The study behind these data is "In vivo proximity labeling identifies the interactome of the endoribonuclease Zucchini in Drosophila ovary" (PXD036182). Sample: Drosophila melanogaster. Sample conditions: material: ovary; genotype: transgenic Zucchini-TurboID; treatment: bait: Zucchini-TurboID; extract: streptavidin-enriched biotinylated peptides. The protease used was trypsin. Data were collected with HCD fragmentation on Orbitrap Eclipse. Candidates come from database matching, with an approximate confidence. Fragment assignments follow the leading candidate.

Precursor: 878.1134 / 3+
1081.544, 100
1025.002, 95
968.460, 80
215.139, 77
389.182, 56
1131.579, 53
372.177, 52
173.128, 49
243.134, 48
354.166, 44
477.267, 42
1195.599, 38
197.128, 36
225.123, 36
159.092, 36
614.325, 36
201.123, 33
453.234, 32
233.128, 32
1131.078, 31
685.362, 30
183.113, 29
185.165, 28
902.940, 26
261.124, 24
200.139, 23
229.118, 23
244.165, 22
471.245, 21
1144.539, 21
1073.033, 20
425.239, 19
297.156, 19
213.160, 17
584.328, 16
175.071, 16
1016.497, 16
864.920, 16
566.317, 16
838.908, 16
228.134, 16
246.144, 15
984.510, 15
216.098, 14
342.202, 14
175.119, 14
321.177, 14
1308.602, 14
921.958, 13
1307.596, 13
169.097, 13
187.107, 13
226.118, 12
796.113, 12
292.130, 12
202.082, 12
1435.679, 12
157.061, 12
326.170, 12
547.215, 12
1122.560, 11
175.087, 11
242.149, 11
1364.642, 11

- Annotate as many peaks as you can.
  y3 +SSK 321.177
y5 +GV 477.267
y6 +H 614.325
y7 +A 685.362
y10 +GEI 984.510
y11 +C(cam) 1144.539
y12 +Y 1307.596
y15++ +NRV 838.908
y16++ +Q 902.940
y17++ +M 968.460
y18++ +L 1025.002
y19++ +L 1081.544
y20++ +V 1131.078
y21++ +E 1195.599
b2 +EL 243.134
b3 +E 372.177
b4 +V 471.245
b5 +L 584.328
y18-NH3++ 1016.497
y19-NH3++ 1073.033
y20-NH3++ 1122.560
b2-H2O 225.123
b3-H2O 354.166
b4-H2O 453.234
b5-H2O 566.317
a2 215.139
int. SS-H2O 157.061
int. VS-H2O 169.097
int. SS 175.071
int. VL-CO 185.165
int. VS 187.107
int. EV-CO 201.123
int. VL 213.160
int. EV 229.118
int. LEV 342.202
y20++ M+1 1131.579
y12 M+1 1308.602

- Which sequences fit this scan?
  1) ELEVLLMQNRVYC(cam)GEIAHGVSSK (99%)

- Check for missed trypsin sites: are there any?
  1 found, after R10.

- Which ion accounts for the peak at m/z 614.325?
  The ion at m/z 614.325 is y6, corresponding to the last 6 residues (HGVSSK), charge 1+.

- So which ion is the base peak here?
  The signal at m/z 1081.544 corresponds to y19++, namely the last 19 residues (LLMQNRVYCGEIAHGVSSK), charge 2+.

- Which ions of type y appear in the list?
  y3, y5, y6, y7, y10, y11, y12, y15, y16, y17, y18, y19, y20 and y21.